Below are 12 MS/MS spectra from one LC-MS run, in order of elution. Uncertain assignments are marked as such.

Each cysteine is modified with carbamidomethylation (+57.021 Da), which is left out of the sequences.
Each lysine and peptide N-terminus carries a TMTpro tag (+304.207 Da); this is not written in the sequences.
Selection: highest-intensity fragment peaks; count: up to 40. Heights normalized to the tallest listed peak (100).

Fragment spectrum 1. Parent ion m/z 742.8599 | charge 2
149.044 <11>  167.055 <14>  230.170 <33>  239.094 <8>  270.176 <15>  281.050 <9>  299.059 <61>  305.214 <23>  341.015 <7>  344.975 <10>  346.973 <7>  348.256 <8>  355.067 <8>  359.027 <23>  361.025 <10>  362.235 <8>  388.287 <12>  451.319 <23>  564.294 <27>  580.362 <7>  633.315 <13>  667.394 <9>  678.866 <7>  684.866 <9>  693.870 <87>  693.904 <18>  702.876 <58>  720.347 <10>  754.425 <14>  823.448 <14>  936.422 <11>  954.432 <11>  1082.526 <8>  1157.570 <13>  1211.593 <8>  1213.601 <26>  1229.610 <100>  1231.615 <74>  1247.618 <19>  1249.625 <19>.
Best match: GSDS[Phospho]SSEK
ID confidence: 0.98
Monoisotopic mass: 1483.7053 Da
Backbone bonds with an ion: 6 of 7
Organism: Mus musculus
Identified fragments: prec-H3PO4 2+ 693.870 | b3 564.294 | y1 451.319 | whole tag 305.214 | y5-H3PO4 823.448 | y4 754.425 | b4-H3PO4 633.315 | b7-H3PO4 936.422 | b5-H3PO4 720.347 | y3 667.394 | b1 362.235 | y2 580.362

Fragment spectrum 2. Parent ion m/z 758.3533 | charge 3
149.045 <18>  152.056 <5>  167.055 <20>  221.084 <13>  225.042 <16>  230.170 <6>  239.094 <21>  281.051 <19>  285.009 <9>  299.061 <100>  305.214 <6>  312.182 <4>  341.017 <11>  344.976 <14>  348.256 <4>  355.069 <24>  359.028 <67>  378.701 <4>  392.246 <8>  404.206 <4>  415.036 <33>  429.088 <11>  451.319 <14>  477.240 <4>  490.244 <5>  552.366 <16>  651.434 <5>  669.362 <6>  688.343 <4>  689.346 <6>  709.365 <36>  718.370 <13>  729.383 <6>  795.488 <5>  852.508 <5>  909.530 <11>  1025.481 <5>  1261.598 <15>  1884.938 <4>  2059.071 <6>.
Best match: ASSHS[Phospho]SQS[Phospho]QGGGSVTK
ID confidence: 0.20
Also possible: ASSHS[Phospho]S[Phospho]QSQGGGSVTK 0.15; ASS[Phospho]HSSQS[Phospho]QGGGSVTK 0.15; ASS[Phospho]HSS[Phospho]QSQGGGSVTK 0.15
Same sequence; the site is what is uncertain.
Identified fragments, taking the likeliest candidate: y2 552.366 | y1 451.319 | y7 909.530 | b4-H2O 669.362 | whole tag 305.214 | y6 852.508 | y5 795.488 | y3 651.434 | a1 348.256 | b5-H3PO4 2+ 378.701

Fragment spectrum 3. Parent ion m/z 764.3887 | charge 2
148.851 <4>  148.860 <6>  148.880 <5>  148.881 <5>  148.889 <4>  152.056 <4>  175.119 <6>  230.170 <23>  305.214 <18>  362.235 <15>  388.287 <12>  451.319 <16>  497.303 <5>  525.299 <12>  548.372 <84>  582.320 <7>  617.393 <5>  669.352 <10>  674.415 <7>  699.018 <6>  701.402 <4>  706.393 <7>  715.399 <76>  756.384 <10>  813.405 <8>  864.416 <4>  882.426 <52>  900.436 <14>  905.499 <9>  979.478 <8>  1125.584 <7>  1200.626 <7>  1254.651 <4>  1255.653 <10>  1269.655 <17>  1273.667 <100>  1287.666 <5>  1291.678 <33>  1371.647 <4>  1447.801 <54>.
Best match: GYGSSGS[Phospho]PK
ID confidence: 0.99
Monoisotopic mass: 1526.7627 Da
Backbone bonds with an ion: 8 of 8
Organism: Mus musculus
Identified fragments: y2 548.372 | prec-H3PO4 2+ 715.399 | b7-H3PO4 882.426 | whole tag 305.214 | y1 451.319 | b1 362.235 | b2 525.299 | b4 669.352 | b5 756.384 | y7-H3PO4 905.499 | b6 813.405 | b8-H3PO4 979.478 | y4-H3PO4 674.415 | b3 582.320 | a2 497.303 | y3-H3PO4 617.393

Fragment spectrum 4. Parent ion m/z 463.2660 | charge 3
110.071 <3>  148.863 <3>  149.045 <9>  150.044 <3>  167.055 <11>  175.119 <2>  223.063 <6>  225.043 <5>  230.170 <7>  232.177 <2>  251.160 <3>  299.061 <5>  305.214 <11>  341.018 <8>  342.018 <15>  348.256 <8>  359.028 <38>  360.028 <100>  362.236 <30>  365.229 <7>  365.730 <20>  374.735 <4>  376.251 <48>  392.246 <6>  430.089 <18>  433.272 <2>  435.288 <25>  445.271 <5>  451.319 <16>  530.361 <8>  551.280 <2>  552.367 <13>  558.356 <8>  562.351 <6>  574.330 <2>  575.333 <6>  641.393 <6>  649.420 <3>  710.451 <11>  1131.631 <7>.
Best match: GPVT[Phospho]PTK
ID confidence: 0.99
Monoisotopic mass: 1386.7769 Da
Backbone bonds with an ion: 5 of 6
Organism: Mus musculus
Identified fragments: b1 362.236 | y1 451.319 | y2 552.367 | whole tag 305.214 | b3 558.356 | a3 530.361 | b4-H3PO4 641.393 | y3 649.420

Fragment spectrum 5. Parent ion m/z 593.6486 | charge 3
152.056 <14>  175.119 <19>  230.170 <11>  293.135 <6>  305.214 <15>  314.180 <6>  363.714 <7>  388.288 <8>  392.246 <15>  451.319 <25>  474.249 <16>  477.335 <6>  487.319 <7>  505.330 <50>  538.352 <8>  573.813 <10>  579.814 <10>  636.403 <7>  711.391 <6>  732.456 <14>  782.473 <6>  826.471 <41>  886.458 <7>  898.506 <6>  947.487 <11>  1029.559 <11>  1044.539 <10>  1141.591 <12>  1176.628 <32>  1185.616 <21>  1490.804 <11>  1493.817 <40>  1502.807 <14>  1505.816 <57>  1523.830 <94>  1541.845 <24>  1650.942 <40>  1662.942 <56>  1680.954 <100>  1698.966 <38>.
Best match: SLPPSS[Phospho]PVRPMAR
ID confidence: 0.80
Also possible: SLPPS[Phospho]SPVRPMAR 0.10
Same sequence; the site is what is uncertain.
Organism: Mus musculus
Identified fragments, taking the likeliest candidate: b2 505.330 | y7 826.471 | y11-H3PO4 1176.628 | y1 175.119 | y4 474.249 | whole tag 305.214 | b1 392.246 | b2-H2O 487.319 | a2 477.335

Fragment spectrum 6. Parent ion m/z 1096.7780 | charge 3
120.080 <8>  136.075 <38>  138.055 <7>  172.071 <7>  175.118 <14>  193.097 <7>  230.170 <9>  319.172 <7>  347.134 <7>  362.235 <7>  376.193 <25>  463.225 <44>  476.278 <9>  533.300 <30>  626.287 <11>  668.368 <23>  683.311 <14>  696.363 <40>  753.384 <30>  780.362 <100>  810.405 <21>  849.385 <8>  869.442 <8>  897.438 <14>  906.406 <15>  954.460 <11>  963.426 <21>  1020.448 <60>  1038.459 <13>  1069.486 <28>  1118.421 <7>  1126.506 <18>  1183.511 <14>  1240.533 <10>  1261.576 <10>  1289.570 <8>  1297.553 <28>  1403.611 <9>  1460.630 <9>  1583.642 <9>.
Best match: GGGGYGGSGDGYNGFGNDGGYGGGS[Phospho]PGYSGGSR
ID confidence: 0.99
Monoisotopic mass: 3287.3138 Da
Backbone bonds with an ion: 21 of 32
Organism: Mus musculus
Identified fragments: y8 780.362 | y12-H3PO4 1020.448 | y5 463.225 | b5 696.363 | imm. Y 136.075 | b4 533.300 | b6 753.384 | b10 1069.486 | y15-H3PO4 1297.553 | y4 376.193 | a5 668.368 | b7 810.405 | y11-H3PO4 963.426 | b11 1126.506 | y10-H3PO4 906.406 | b8 897.438 | y13-H3PO4 1183.511 | y7 683.311 | y1 175.118 | b9 954.460 | y6 626.287 | y14-H3PO4 1240.533 | a12 1261.576 | y18-H3PO4 1583.642 | b13 1403.611 | b3 476.278 | b14 1460.630 | a8 869.442 | imm. F 120.080 | b12 1289.570 | y9-H3PO4 849.385 | b1 362.235 | int NG 172.071 | y12 1118.421 | y3 319.172

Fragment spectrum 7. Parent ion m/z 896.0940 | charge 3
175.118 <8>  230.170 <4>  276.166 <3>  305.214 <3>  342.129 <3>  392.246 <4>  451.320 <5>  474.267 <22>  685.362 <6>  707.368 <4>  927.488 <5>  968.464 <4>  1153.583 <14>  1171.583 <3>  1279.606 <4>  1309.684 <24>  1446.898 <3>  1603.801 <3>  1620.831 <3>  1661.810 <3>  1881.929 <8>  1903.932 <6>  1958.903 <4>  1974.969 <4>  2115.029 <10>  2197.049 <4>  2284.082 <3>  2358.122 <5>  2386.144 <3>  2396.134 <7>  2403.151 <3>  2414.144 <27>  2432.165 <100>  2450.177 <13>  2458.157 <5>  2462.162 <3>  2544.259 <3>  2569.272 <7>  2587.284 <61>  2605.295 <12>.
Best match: SWESSSPVDRPELEAAS[Phospho]PTTR
ID confidence: 0.99
Monoisotopic mass: 2685.2608 Da
Backbone bonds with an ion: 10 of 20
Organism: Mus musculus
Identified fragments: y12-H3PO4 1309.684 | y4 474.267 | y11-H3PO4 1153.583 | b17-H3PO4 2115.029 | y1 175.118 | y18-H3PO4 1881.929 | y7-H3PO4 685.362 | b14 1903.932 | y9-H3PO4 927.488 | b1 392.246 | b6 968.464 | b9 1279.606 | b15 1974.969 | b3 707.368 | y20-H3PO4 2197.049 | b12 1661.810 | whole tag 305.214 | y15-H3PO4 1620.831 | y2 276.166

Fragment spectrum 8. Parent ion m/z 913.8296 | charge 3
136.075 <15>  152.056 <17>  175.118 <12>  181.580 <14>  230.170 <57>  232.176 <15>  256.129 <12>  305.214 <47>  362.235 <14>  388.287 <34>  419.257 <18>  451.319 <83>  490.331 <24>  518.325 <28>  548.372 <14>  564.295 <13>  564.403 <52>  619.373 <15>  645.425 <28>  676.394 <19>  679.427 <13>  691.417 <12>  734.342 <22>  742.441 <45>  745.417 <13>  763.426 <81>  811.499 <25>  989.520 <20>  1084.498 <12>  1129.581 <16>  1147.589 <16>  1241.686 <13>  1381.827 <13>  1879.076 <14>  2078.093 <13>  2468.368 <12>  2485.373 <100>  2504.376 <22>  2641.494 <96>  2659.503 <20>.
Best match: GGVTGSPEASISGS[Phospho]KGDLK
ID confidence: 0.65
Also possible: GGVTGSPEASIS[Phospho]GSKGDLK 0.35
Same sequence; the site is what is uncertain.
Organism: Mus musculus
Identified fragments, taking the likeliest candidate: y1 451.319 | b6 763.426 | y2 564.403 | whole tag 305.214 | b3 518.325 | a3 490.331 | b8 989.520 | b5 676.394 | b2 419.257 | b10 1147.589 | b10-H2O 1129.581 | b4 619.373 | y13-H3PO4 1879.076 | b1 362.235 | b17-H3PO4 2078.093 | b6-H2O 745.417 | y8-H3PO4 1381.827 | y3 679.427 | y8-H3PO4 2+ 691.417

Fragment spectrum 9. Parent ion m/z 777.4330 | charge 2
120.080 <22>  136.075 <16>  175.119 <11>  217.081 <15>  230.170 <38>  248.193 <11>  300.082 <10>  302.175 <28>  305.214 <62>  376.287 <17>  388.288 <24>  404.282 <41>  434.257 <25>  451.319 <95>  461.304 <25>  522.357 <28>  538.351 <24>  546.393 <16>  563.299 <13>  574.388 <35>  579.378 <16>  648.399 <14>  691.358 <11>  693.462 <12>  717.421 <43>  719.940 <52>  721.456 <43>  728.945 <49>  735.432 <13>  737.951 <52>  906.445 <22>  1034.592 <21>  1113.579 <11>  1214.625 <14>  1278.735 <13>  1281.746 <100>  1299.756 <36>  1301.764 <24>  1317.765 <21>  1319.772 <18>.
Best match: VGLFSS[Phospho]QK
ID confidence: 0.95
Monoisotopic mass: 1552.8511 Da
Backbone bonds with an ion: 6 of 7
Organism: Mus musculus
Identified fragments: y1 451.319 | whole tag 305.214 | b4 721.456 | b1 404.282 | b3 574.388 | b2 461.304 | imm. F 120.080 | a1 376.287 | a3 546.393 | y2 579.378 | y3-H3PO4 648.399 | y4-H3PO4 735.432 | a4 693.462

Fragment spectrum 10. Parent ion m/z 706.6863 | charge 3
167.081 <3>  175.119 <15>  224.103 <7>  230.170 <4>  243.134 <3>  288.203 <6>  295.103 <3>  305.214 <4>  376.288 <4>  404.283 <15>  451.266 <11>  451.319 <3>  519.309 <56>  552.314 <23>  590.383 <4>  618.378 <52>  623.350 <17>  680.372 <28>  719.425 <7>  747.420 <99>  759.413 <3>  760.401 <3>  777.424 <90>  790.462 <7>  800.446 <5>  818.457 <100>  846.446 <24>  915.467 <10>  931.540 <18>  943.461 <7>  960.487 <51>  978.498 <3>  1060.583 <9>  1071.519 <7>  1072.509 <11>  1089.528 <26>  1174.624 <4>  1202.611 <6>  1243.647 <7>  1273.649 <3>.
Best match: VDVEALENS[Phospho]PGATYIR
ID confidence: 0.99
Monoisotopic mass: 2117.0367 Da
Backbone bonds with an ion: 15 of 15
Organism: Mus musculus
Identified fragments: b5 818.457 | b4 747.420 | y7 777.424 | b2 519.309 | b3 618.378 | y9-H3PO4 960.487 | y6 680.372 | y10-H3PO4 1089.528 | y8-H3PO4 846.446 | y4 552.314 | b6 931.540 | y5 623.350 | y1 175.119 | b1 404.283 | y3 451.266 | b7 1060.583 | b9-H3PO4 1243.647 | a4 719.425 | a5 790.462 | y2 288.203 | y11-H3PO4 1202.611 | b5-H2O 800.446 | b8 1174.624 | a3 590.383 | whole tag 305.214 | a1 376.288 | int LE 243.134 | y12-H3PO4 1273.649 | y7-NH3 760.401 | y7-H2O 759.413

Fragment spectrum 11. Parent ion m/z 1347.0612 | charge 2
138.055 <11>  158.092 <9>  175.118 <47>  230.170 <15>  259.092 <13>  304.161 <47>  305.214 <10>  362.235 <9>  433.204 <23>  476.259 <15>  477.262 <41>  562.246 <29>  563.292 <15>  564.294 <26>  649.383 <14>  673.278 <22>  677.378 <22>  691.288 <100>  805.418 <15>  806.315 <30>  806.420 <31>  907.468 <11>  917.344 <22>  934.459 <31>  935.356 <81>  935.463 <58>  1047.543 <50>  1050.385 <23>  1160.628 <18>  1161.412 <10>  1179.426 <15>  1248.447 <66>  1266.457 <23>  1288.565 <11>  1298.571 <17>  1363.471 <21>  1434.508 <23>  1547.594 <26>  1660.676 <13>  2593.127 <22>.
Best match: GDSIEEILADS[Phospho]EDEDEEEER
ID confidence: 0.99
Monoisotopic mass: 2692.1085 Da
Backbone bonds with an ion: 15 of 19
Organism: Mus musculus
Identified fragments: y5 691.288 | y7 935.356 | y10-H3PO4 1248.447 | b6 935.463 | y2 304.161 | y1 175.118 | b2 477.262 | b5 806.420 | y6 806.315 | y4 562.246 | b3 564.294 | y13-H3PO4 1547.594 | y12-H3PO4 1434.508 | y3 433.204 | y8 1050.385 | y7-H2O 917.344 | y5-H2O 673.278 | b4 677.378 | y11-H3PO4 1363.471 | y9 1179.426 | a4 649.383 | y14-H3PO4 1660.676 | int EE 259.092 | a6 907.468 | whole tag 305.214 | y9-H2O 1161.412 | y1-NH3 158.092 | b1 362.235

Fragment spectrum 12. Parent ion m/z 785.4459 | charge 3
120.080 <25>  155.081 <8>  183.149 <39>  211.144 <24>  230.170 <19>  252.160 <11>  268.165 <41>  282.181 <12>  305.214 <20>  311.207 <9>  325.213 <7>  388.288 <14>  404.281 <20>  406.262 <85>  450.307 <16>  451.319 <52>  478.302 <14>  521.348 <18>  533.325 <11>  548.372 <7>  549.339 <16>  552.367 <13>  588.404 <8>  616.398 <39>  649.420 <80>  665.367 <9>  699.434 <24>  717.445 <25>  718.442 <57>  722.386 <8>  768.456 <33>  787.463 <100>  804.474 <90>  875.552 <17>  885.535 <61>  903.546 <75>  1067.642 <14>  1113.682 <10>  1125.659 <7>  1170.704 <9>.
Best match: TPITSVPLGPLASS[Phospho]PTK
ID confidence: 0.90
Also possible: TPITSVPLGPLAS[Phospho]SPTK 0.05
Same sequence; the site is what is uncertain.
Monoisotopic mass: 2353.3155 Da
Backbone bonds with an ion: 10 of 16
Organism: Mus musculus
Identified fragments, taking the likeliest candidate: b5 804.474 | b1 406.262 | y3 649.420 | b6 903.546 | b6-H2O 885.535 | y4-H3PO4 718.442 | y1 451.319 | int PLG 268.165 | b3 616.398 | int PI-CO 183.149 | b4 717.445 | b4-H2O 699.434 | int PI 211.144 | whole tag 305.214 | a6 875.552 | int PLGPLA 549.339 | int PLGPL 478.302 | y2 552.367 | int PLA 282.181 | b8 1113.682 | b9 1170.704 | int GP 155.081 | a3 588.404 | y3 2+ 325.213

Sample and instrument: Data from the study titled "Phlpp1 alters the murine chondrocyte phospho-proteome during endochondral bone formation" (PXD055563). The sample under study is from Mus musculus. Peptides were generated by digestion with trypsin. Instrument = Orbitrap Fusion Lumos.